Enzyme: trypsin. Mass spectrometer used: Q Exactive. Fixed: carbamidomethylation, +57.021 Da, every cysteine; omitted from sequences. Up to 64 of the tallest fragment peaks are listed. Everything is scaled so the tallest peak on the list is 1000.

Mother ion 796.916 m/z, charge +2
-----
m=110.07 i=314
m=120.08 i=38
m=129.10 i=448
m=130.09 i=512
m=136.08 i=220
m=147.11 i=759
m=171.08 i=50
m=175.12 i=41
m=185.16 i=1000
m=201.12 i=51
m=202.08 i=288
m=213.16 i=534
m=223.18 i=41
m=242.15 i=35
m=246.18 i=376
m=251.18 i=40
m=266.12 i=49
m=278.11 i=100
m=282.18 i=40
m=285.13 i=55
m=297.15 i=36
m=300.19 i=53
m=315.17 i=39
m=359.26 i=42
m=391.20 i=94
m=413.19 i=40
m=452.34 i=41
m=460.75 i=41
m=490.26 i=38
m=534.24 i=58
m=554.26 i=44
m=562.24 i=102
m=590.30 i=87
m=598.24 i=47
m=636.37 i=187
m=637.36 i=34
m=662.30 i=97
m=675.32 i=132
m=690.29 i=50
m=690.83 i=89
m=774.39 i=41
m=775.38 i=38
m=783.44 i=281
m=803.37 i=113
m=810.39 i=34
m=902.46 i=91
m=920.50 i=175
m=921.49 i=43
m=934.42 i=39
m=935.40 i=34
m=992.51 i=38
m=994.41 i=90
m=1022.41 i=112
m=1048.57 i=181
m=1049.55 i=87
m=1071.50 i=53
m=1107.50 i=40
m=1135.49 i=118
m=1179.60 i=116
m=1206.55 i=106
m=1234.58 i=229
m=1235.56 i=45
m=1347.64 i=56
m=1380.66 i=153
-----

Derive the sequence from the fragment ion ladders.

A neutral mass of 1591.817 Da follows from the precursor at m/z 796.916 with charge 2+.

y-ion ladder, read starting at the C-terminus, from H2O plus a proton (19.018):
y1 147.11: +128.09 = K
y2 246.18: +99.07 = V
y3 359.26: +113.08 = L/I
y ion 636.37: +277.11 = a gap, perhaps N + Y
y ion 783.44: +147.07 = F
y ion 920.50: +137.06 = H
y ion 1048.57: +128.07 = a gap, perhaps Q, or A + G
y ion 1179.60: +131.03 = M
y ion 1380.66: +201.06 = a gap, perhaps N + S
The last y ion falls 212.16 short of MH+, which corresponds to a gap, perhaps L/I + V

Stepping through the b ions from the N-terminus, beginning from a proton (1.007):
b2 213.16: +212.15 = a gap, perhaps L/I + V
b3 300.19: +87.03 = S
b ion 810.39: +510.20 = unidentified residues
b ion 1071.50: +261.11 = a gap, perhaps F + N
b ion 1234.58: +163.08 = Y
How far from the last b ion to MH+ minus water? 340.23 = unidentified residues

b 300.19 plus y 1179.60 differs from the neutral mass plus two protons by 114.04 = N
b 1071.50 plus y 636.37 differs from the neutral mass plus two protons by 114.04 = possibly N, or G + G

Together the steps give [212.15]SNM[128.07]HF[114.04]YLVK, with each open stretch written as its mass. L is written for L/I.

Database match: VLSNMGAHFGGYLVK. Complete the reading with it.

Gap 212.15 -> VL (212.152)
Gap 128.07 -> GA (128.059)
Gap 114.04 -> GG (114.043)
Peptide mass: 1591.818 Da (calculated).

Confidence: high
Matched peaks: 110.07 H immonium; 120.08 F immonium; 129.10 y1-H2O+; 130.09 y1-NH3+; 136.08 Y immonium; 147.11 y1+; 185.16 a2+; 201.12 int LS; 202.08 int SN; 213.16 b2+; 246.18 y2+; 266.12 int GAH; 278.11 int GGY; 282.18 b3-H2O+; 285.13 int HF; 297.15 int LSN-H2O; 300.19 b3+; 315.17 int LSN; 359.26 y3+; 391.20 int GGYL; 413.19 int GAHF; 460.75 y8++; 590.30 y11++; 636.37 y6+; 690.83 y13++; 783.44 y7+; 810.39 b8+; 920.50 y8+; 1048.57 y10+; 1071.50 b11+; 1179.60 y11+; 1234.58 b12+; 1347.64 b13+; 1380.66 y13+